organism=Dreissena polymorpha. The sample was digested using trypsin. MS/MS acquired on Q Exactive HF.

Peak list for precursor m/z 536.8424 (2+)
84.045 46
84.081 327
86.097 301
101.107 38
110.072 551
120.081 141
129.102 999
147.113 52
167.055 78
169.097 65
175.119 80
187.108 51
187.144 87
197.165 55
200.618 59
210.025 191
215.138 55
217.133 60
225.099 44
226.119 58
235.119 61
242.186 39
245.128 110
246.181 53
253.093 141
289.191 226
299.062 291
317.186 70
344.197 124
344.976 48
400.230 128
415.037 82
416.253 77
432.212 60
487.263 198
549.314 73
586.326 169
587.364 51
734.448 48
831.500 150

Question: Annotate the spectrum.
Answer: 84.05 (immonium E-H2O), 84.08 (immonium K-NH3), 86.10 (immonium L/I), 101.11 (a1), 120.08 (immonium F), 129.10 (y1-H2O), 147.11 (y1), 242.19 (b2), 246.18 (y2), 416.25 (y7^2+), 734.45 (y6), 831.50 (y7)

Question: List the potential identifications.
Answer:
1) KIPFVIEVK (fairly confident)